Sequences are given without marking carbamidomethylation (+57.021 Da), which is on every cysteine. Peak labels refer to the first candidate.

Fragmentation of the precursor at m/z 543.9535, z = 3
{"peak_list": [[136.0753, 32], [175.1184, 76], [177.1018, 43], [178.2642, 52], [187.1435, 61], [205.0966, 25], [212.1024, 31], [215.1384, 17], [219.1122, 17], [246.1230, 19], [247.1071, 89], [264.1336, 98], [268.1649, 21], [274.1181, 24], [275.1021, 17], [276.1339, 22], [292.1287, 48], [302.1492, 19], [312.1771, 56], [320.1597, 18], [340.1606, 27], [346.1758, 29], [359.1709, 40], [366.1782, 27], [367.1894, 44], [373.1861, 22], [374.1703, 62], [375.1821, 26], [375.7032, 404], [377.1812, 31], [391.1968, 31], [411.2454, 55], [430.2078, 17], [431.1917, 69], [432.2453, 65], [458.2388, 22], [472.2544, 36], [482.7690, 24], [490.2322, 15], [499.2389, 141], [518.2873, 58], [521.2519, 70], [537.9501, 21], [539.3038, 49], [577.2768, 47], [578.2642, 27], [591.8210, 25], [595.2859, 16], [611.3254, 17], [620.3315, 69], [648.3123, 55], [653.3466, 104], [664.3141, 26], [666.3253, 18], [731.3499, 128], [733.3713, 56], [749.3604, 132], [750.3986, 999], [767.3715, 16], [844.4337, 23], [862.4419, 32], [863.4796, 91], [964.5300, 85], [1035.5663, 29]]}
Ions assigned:
- y1, 175.1184
- y2, 312.1771
- y3, 411.2454
- y4, 539.3038
- y5, 653.3466
- y6, 750.3986
- y6^2, 375.7032
- y7, 863.4796
- y7^2, 432.2453
- y8, 964.5300
- y8^2, 482.7690
- y9, 1035.5663
- y9^2, 518.2873
- y10^2, 591.8210
- y11^2, 620.3315
- b2, 292.1287
- b3, 391.1968
- b5, 595.2859
- b6, 666.3253
- b7, 767.3715
- y6-17, 733.3713
- y6-17^2, 367.1894
- y11-18^2, 611.3254
- b2-18, 274.1181
- b2-17, 275.1021
- b3-18, 373.1861
- b3-17, 374.1703
- b4-18, 430.2078
- b4-17, 431.1917
- b5-18, 577.2768
- b5-17, 578.2642
- b6-18, 648.3123
- b7-18, 749.3604
- b8-18, 862.4419
- a2, 264.1336
- precursor-18^3, 537.9501
- internal GF-28, 177.1018
- internal TL-28, 187.1435
- internal GF, 205.0966
- internal PN, 212.1024
- internal TL, 215.1384
- internal FA, 219.1122
- internal GFA, 276.1339
- internal YVG, 320.1597
- internal PNQ, 340.1606
- internal GFAT, 377.1812
- immonium Y, 136.0753
Suggested sequence: QYVGFATLPNQVHR
Certainty: 0.99
Mods: none
Explained intensity: 81%
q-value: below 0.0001
Protein: Septin (A0A2I3ND30)
Precursor neutral mass: 1628.839 Da
Residues the ladder does not order: Q1-Y2

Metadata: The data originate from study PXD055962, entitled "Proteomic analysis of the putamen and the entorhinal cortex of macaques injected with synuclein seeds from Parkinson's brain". Baboons were injected in the striatum with small or large alpha-synuclein proteopathic seeds purified from Parkinson's disease brains to study prion-like spreading in primates. Proteomics of the putamen (local) and entorhinal cortex (distant) was performed to assess temporal and spatial responses to seed injection. The sample: organism: Papio (baboon). The digesting enzyme was trypsin. Note that the data were acquired on Orbitrap Fusion Lumos with HCD fragmentation.